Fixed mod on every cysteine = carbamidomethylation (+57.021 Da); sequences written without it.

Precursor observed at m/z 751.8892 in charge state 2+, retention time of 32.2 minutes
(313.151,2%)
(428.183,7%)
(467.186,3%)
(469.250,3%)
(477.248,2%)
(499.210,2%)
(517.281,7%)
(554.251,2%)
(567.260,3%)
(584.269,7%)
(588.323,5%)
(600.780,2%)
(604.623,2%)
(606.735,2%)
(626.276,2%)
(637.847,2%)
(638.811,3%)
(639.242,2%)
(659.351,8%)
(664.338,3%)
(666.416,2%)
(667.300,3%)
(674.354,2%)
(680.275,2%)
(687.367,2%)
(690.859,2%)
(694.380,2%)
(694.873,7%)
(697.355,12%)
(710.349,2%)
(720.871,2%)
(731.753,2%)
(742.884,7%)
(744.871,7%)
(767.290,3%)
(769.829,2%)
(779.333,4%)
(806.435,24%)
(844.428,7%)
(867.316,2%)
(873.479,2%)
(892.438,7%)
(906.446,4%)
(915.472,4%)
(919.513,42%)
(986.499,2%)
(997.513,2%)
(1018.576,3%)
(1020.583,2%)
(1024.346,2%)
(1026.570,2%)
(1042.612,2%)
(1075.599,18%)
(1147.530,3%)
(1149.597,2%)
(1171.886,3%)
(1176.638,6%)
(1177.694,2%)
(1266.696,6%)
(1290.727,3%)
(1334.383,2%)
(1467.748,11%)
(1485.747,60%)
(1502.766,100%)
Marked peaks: y4 = 517.281, y5 +A = 588.323, y6 +A = 659.351, y7 +F = 806.435, y8 +L = 919.513, y9 +V = 1018.576, y10 +G = 1075.599, y11 +T = 1176.638, y13^2+ +PN = 694.380, b4 = 428.183, b6 +GV = 584.269, b7 +L = 697.355, b8 +F = 844.428, b9 +A = 915.472, b10 +A = 986.499, b5-H2O = 467.186, prec-H2O^2+ = 742.884, prec = 1502.766, PNT internal = 313.151
Best candidate: DPNTGVLFAACPIK
Estimated probability: 99%
PTMs: only the fixed ones
Monoisotopic mass: 1501.7599 Da
Intensity explained: 59%
Observed mass: 1501.764 Da

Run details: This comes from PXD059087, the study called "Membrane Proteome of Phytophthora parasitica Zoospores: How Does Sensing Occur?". Organism(s): Phytophthora nicotianae. Conditions of this sample: material: zoospore flagella membrane fraction; time: zoospore stage; medium: V8 liquid medium, then 2% water agar for 7 days, zoospores released in water; extract: membrane-enriched (Mem-PER), SDS-PAGE gel band in-gel tryptic digest. The proteins underwent trypsin digestion. What were the spectra measured on? timsTOF Pro.